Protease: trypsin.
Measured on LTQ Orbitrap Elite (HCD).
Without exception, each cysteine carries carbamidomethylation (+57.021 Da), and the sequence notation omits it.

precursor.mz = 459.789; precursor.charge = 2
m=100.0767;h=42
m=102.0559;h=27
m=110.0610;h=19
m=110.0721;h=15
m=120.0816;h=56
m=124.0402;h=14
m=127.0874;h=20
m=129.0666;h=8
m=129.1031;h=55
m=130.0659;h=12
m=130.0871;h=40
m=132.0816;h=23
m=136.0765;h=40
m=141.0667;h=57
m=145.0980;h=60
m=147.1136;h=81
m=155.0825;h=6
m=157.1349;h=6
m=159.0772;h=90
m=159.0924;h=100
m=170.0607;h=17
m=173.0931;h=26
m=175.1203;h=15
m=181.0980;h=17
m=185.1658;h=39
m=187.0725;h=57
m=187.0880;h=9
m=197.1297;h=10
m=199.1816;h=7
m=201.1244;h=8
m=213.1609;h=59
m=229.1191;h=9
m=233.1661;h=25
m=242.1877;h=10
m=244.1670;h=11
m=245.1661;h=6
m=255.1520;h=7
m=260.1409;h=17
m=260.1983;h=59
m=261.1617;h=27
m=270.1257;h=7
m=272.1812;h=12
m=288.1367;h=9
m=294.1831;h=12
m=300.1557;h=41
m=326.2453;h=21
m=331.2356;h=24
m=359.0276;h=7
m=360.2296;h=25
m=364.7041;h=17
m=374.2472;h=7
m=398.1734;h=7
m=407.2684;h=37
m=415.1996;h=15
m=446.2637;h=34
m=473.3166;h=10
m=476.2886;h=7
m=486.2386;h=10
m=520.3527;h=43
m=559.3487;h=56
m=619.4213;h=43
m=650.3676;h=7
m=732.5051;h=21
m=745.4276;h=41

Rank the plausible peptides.
1. GEIVLFLK, probability 0.99

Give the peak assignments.
159.0772 = a2; 147.1136 = y1; 260.1983 = y2; 187.0725 = b2; 120.0816 = immonium F; 129.1031 = y1-H2O; 520.3527 = y4; 619.4213 = y5; 300.1557 = b3; 130.0871 = y1-NH3; 407.2684 = y3; 102.0559 = immonium E; 360.2296 = VLF internal; 326.2453 = IVL internal; 732.5051 = y6; 473.3166 = IVLF internal; 242.1877 = y2-H2O; 374.2472 = LFL internal
Another precursor seems to contribute: ATWLDALK/2 at m/z 459.26, with 173.0931 = b2; 331.2356 = y3; 446.2637 = y4; 559.3487 = y5; 745.4276 = y6